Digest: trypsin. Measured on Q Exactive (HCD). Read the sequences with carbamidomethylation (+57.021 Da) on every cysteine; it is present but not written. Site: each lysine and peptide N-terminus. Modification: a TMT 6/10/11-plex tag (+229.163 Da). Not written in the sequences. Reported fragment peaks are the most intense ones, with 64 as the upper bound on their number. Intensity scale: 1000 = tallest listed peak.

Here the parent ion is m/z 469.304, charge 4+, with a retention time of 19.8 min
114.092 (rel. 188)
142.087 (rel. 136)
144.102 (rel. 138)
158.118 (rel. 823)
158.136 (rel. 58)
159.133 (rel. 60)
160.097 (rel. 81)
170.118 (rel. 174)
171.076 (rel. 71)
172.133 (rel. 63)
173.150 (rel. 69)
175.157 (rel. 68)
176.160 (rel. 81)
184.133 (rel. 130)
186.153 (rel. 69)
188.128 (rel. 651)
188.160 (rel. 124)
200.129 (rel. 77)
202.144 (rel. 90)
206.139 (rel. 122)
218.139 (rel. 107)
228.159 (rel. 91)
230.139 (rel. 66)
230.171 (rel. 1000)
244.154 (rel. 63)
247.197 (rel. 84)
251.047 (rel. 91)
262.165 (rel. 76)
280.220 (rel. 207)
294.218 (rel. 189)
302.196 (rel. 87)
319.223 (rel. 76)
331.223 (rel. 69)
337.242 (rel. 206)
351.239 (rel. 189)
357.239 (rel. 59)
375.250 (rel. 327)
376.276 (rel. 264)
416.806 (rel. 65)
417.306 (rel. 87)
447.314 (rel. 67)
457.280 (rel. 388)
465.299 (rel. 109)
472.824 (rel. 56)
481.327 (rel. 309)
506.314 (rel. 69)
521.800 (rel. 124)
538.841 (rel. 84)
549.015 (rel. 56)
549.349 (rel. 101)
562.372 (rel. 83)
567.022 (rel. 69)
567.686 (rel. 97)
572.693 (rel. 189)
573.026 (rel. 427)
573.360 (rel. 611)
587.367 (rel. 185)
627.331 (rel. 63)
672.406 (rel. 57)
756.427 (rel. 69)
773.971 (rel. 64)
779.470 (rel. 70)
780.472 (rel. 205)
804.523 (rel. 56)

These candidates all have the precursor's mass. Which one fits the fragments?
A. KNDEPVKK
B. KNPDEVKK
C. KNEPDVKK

Answer: B
Matched b and y ions stand at 6 for A, 9 for B and 6 for C.

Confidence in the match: 99%
Peak assignments: y1 at 376.28; y3++ at 416.81; y4++ at 481.33; y5++ at 538.84; y6++ at 587.37; b1++ at 294.22; b2++ at 351.24; b4++ at 457.28; b5++ at 521.80; whole tag at 230.17